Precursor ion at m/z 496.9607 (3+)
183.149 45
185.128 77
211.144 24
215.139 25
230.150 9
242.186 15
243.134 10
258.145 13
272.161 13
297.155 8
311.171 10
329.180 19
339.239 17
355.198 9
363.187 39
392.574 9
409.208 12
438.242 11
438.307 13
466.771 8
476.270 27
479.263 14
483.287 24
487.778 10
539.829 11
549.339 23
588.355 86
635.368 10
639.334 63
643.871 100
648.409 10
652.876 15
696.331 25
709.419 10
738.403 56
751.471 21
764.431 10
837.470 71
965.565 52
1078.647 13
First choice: ALEPLKVVYLSEK - 0.99
Modified residues: none | Precursor error: +0.2 ppm | Backbone bonds with an ion: 10 of 12 | Precursor neutral mass: 1487.860 Da
Assigned peaks:
ion	m/z
int PL-CO	183.149
b2	185.128
int PL	211.144
int LE-CO	215.139
int LK	242.186
int LE	243.134
y2-H2O	258.145
int PLK	339.239
y3	363.187
y10+++	392.574
int PLKV	438.307
y4	476.270
y8++	483.287
y9++	539.829
y10++	588.355
y5	639.334
y11-H2O++	643.871
y11++	652.876
y12++	709.419
y6	738.403
b7	751.471
y7	837.470
y8	965.565
y9	1078.647

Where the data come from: organism=Thermochaetoides thermophila. Conditions of this sample: material: purified mitochondrial complex I. Proteins were subjected to digestion with trypsin. Which instrument and fragmentation? Orbitrap Fusion Lumos and HCD.